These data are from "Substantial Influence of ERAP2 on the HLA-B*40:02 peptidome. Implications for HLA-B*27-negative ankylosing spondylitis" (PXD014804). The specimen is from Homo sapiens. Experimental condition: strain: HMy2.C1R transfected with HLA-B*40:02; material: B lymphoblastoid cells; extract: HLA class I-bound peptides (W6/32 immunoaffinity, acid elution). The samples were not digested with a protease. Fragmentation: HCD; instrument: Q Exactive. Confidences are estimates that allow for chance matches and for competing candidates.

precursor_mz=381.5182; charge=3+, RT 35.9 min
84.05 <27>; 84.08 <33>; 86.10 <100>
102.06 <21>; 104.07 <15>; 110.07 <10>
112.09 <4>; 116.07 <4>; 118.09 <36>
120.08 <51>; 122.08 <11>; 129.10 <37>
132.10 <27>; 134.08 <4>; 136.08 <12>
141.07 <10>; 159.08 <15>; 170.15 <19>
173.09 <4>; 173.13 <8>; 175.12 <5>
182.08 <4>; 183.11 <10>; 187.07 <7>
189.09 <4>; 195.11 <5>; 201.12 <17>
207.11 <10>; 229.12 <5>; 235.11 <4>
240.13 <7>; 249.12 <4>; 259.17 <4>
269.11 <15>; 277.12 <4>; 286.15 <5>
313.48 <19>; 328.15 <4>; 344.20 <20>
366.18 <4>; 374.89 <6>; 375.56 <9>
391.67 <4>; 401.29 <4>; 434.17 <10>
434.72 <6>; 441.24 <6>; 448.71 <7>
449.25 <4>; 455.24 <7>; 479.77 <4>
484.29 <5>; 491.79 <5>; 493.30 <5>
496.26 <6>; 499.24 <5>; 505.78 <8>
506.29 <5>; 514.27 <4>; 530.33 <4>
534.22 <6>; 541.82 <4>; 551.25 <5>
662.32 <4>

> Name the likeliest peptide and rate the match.
KEM[Oxidation]EKSFEV
Posterior probability: 98%
Also possible: nothing close

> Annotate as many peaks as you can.
118.09 [y1], 534.22 [b4], 662.32 [b5], 448.71 [b7(2+)], 229.12 [y2-H2O], 240.13 [b2-H2O], 366.18 [b6-H2O(2+)], 84.05 [Imm-E-H2O], 84.08 [Imm-K-NH3], 102.06 [Imm-E], 120.08 [Imm-F]